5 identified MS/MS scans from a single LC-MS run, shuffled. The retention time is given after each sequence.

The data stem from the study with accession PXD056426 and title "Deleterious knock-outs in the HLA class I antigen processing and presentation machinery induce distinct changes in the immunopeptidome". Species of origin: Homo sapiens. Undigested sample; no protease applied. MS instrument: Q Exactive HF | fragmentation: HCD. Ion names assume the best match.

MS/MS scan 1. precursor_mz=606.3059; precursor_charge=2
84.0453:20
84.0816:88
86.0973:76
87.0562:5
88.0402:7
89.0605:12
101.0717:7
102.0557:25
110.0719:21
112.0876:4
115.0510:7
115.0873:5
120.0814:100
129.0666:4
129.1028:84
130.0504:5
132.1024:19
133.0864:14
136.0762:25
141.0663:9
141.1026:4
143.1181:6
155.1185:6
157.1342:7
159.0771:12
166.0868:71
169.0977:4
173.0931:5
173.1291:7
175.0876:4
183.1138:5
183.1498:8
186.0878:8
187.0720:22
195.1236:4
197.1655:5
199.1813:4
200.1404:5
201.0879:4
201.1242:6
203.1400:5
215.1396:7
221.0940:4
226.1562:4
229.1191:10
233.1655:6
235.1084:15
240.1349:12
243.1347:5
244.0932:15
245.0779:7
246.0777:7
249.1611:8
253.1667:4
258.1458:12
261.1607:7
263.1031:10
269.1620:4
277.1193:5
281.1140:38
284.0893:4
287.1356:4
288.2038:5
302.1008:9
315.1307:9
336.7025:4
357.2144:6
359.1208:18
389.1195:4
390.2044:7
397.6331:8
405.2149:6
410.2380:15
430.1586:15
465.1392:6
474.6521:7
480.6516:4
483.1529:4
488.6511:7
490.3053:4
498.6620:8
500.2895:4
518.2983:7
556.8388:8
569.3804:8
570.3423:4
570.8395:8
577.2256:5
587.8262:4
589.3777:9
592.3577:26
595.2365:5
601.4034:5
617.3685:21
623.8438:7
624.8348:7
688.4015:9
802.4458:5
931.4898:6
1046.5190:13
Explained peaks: 84.0453 Imm-E-H2O | 84.0816 Imm-K-NH3 | 86.0973 Imm-L/I | 88.0402 Imm-D | 102.0557 Imm-E | 120.0814 Imm-F | 166.0868 y1 | 186.0878 int. AGG | 240.1349 b2-H2O | 244.0932 int. GGE | 258.1458 b2 | 263.1031 y2-H2O | 281.1140 y2 | 284.0893 int. GED-H2O | 302.1008 int. GED | 315.1307 int. AGGE | 359.1208 int. GGED | 390.2044 int. EFL | 405.2149 b3 | 490.3053 a4 | 500.2895 b4-H2O | 518.2983 b4 | 577.2256 y6-H2O | 595.2365 y6 | 617.3685 b5 | 688.4015 b6 | 802.4458 b8 | 931.4898 b9 | 1046.5190 b10
Peptide candidates:
* KEFLVAGGEDF	very strong, 99%
Eluted at 78.5 min

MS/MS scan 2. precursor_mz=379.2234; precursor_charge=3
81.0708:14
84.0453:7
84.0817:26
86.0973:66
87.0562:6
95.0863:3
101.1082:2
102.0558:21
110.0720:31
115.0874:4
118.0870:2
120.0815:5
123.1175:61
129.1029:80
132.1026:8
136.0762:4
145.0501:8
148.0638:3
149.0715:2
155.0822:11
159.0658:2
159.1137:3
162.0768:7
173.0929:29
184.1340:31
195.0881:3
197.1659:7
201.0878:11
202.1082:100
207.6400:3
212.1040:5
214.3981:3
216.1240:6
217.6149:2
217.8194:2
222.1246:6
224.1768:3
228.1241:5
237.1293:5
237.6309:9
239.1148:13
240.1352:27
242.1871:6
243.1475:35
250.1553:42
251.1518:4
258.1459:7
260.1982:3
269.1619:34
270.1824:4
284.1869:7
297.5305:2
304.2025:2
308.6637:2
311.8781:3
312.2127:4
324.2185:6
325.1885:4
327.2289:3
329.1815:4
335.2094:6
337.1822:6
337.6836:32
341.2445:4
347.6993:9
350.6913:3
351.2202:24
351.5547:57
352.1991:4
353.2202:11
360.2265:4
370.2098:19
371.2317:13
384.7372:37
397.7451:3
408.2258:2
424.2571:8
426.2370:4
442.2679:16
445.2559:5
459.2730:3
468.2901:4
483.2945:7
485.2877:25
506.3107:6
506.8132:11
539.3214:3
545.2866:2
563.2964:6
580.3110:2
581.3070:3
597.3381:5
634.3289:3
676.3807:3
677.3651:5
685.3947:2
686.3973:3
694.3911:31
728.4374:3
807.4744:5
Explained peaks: 84.0453 Imm-E-H2O | 84.0817 Imm-K-NH3 | 86.0973 Imm-L/I | 87.0562 Imm-N | 101.1082 Imm-K | 102.0558 Imm-E | 110.0720 Imm-H | 132.1026 y1 | 173.0929 a2 | 201.0878 b2 | 251.1518 y2-H2O | 269.1619 y2 | 325.1885 int. LPN | 329.1815 b3 | 347.6993 y6²⁺ | 352.1991 y3-H2O | 353.2202 int. EKL-H2O | 370.2098 y3 | 371.2317 int. EKL | 424.2571 b4-H2O | 426.2370 int. PNLT | 442.2679 b4 | 468.2901 y8²⁺ | 483.2945 y4 | 539.3214 b5 | 563.2964 int. PNLTH | 580.3110 y5-NH3 | 597.3381 y5 | 676.3807 y6-H2O | 677.3651 y6-NH3 | 694.3911 y6 | 807.4744 y7
Peptide candidates:
* AEKLPNLTHL	very strong, 99%
Eluted at 64.5 min

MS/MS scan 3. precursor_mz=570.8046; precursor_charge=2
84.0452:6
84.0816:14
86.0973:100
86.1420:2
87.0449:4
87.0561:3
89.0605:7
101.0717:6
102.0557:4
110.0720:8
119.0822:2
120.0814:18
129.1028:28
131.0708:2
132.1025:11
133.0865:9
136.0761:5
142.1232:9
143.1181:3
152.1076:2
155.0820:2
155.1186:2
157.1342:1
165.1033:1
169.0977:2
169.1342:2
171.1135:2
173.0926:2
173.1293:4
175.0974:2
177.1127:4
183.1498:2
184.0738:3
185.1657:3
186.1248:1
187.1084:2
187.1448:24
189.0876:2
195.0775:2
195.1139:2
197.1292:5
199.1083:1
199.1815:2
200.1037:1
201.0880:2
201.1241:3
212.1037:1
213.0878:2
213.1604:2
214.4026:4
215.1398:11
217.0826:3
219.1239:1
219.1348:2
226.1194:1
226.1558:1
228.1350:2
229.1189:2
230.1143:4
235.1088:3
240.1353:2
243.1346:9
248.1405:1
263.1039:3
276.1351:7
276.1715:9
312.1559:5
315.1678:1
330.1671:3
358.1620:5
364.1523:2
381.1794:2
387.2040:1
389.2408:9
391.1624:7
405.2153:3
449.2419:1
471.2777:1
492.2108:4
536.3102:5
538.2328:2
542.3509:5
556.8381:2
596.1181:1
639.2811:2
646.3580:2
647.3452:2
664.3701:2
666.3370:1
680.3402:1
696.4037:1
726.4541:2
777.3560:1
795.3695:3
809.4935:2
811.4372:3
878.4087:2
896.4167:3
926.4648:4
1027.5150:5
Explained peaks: 84.0452 Imm-E-H2O | 84.0816 Imm-K-NH3 | 86.0973 Imm-L/I | 101.0717 Imm-Q | 102.0557 Imm-E | 120.0814 Imm-F | 132.1025 y1 | 187.1448 a2 | 189.0876 int. TD-CO | 197.1292 b2-H2O | 215.1398 b2 | 217.0826 int. TD | 235.1088 int. DF-CO | 243.1346 y2-H2O | 248.1405 int. FQ-CO | 263.1039 int. DF | 276.1351 int. FQ | 276.1715 int. FK | 312.1559 b3-H2O | 330.1671 b3 | 364.1523 int. TDF | 387.2040 int. FKE-H2O | 389.2408 y3 | 391.1624 int. DFQ | 405.2153 int. FKE | 492.2108 int. TDFQ | 536.3102 y4 | 538.2328 int. DFQF | 646.3580 y5-H2O | 647.3452 y5-NH3 | 664.3701 y5 | 811.4372 y6 | 926.4648 y7 | 1027.5150 y8
Peptide candidates:
* ITDFQFKEL	very strong, 99%
Eluted at 84.0 min

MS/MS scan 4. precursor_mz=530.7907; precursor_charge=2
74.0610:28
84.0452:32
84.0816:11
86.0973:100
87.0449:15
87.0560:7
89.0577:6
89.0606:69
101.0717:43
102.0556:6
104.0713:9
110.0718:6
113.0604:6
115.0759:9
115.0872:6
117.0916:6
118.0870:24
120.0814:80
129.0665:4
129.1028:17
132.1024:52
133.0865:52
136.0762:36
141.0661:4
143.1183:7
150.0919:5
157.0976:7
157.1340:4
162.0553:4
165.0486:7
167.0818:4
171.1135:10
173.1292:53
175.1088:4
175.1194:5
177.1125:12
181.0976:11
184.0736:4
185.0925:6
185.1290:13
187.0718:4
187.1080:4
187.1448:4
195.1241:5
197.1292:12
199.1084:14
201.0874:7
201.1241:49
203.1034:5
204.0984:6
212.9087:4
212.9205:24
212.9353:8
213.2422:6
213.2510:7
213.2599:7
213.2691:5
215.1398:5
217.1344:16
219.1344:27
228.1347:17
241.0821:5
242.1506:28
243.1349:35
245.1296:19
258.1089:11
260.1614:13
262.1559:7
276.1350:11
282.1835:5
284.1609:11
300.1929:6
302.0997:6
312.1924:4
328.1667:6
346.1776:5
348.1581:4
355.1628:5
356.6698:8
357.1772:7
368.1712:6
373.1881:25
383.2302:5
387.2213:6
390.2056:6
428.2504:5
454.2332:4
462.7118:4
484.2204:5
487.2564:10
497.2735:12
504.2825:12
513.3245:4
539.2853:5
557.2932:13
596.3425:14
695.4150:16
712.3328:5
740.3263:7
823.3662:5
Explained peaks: 84.0452 Imm-E-H2O | 86.0973 Imm-L/I | 101.0717 Imm-Q | 102.0556 Imm-E | 120.0814 Imm-F | 132.1024 y1 | 173.1292 a2 | 201.1241 b2 | 242.1506 y2-H2O | 243.1349 y2-NH3 | 260.1614 y2 | 282.1835 b3-H2O | 300.1929 b3 | 355.1628 int. QEP | 357.1772 int. VQE | 373.1881 int. PFQ | 390.2056 y3-NH3 | 428.2504 b4 | 454.2332 int. VQEP | 487.2564 y4-NH3 | 504.2825 y4 | 539.2853 b5-H2O | 557.2932 b5
Peptide candidates:
* SLVQEPFQL	very strong, 99%
Eluted at 107.2 min

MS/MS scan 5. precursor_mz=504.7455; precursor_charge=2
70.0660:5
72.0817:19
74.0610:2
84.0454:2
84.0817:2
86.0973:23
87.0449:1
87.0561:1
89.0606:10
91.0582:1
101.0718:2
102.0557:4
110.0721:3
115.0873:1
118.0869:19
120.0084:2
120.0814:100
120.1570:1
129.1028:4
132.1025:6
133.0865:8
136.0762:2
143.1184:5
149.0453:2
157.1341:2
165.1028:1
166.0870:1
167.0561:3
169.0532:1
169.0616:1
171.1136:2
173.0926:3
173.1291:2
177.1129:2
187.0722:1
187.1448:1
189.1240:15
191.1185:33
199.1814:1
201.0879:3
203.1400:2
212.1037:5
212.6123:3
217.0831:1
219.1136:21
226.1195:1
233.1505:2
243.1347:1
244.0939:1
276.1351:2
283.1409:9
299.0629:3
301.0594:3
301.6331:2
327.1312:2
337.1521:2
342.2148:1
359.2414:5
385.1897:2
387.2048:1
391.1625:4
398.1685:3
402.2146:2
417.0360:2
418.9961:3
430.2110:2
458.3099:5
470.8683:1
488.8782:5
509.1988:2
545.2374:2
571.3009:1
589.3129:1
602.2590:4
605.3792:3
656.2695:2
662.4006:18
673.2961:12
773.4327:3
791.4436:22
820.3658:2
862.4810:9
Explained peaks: 70.0660 Imm-P | 72.0817 Imm-V | 84.0454 Imm-Q-NH3 | 87.0561 Imm-N | 101.0718 Imm-Q | 118.0869 y1 | 120.0814 Imm-F | 171.1136 y2-H2O | 189.1240 y2 | 276.1351 b2 | 283.1409 int. PNA | 327.1312 int. DPN | 391.1625 b3 | 398.1685 int. DPNA | 430.2110 int. PNAF | 602.2590 b5 | 656.2695 b6-NH3 | 673.2961 b6 | 820.3658 b7
Peptide candidates:
* FQDPNAFAV	very strong, 99%
Probable second peptide in the scan: FAEGFVRAL, 2+, precursor 505.28. Ions: 132.1025 y1 | 203.1400 y2 | 219.1136 b2 | 359.2414 y3 | 458.3099 y4 | 605.3792 y5 | 662.4006 y6 | 791.4436 y7 | 862.4810 y8
Eluted at 84.1 min